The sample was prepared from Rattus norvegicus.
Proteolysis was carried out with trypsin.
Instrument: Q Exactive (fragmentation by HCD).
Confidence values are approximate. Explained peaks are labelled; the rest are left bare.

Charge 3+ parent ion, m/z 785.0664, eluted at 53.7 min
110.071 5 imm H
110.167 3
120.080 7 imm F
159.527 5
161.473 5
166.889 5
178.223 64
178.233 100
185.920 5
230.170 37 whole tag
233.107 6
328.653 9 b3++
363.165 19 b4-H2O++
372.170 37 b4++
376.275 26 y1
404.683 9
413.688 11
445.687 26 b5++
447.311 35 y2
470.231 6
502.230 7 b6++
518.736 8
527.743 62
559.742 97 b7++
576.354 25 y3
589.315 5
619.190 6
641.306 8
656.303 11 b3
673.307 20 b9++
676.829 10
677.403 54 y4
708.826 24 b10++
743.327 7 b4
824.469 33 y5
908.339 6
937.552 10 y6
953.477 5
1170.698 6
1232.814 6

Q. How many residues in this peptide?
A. The peptide has 16 residues.

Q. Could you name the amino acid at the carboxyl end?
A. That is lysine (K).

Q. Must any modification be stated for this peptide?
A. Yes. Mods: a TMT 6/10/11-plex tag on the N-terminus, carbamidomethylation on C2, oxidation on M5 and a TMT 6/10/11-plex tag on K16.

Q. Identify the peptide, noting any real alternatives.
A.
#1 (+229.16)-EC(+57.02)HSM(+15.99)LDINALFTEAK(+229.16) (99%)

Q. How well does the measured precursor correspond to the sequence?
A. The error is -3.6 ppm relative to the theoretical m/z of 785.0693.

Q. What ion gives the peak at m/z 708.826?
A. Assignment for m/z 708.826: b10++, i.e. the first 10 residues (ECHSMLDINA), charge 2+.